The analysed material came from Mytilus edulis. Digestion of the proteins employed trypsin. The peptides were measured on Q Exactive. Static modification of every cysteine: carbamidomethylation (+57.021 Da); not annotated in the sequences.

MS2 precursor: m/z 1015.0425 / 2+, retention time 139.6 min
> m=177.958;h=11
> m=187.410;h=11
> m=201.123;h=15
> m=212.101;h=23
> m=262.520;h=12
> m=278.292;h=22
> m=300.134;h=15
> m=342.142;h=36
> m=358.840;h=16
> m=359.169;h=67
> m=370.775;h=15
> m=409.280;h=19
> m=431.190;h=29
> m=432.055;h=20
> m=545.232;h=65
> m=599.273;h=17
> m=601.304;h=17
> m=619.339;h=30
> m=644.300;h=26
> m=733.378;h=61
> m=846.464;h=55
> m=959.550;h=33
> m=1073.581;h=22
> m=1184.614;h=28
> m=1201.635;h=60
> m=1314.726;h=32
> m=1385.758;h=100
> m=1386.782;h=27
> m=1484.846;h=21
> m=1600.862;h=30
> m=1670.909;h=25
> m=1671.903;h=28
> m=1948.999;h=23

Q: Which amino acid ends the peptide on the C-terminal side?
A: Lysine, i.e. K.

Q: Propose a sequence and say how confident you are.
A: NPFADVALQNLLNSNLSAK [99%]

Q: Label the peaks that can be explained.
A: 1385.758 is y13, 359.169 is b3, 545.232 is b5, 733.378 is y7, 1201.635 is y11, 846.464 is y8, 342.142 is b3-17, 959.550 is y9, 1314.726 is y12, 619.339 is y6, 431.190 is int PFAD, 1184.614 is y11-17, 1671.903 is y16 M+1, 644.300 is b6, 1670.909 is y16, 212.101 is b2, 1073.581 is y10, 1484.846 is y14, 201.123 is y2-17

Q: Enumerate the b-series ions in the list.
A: b2, b3, b5 and b6.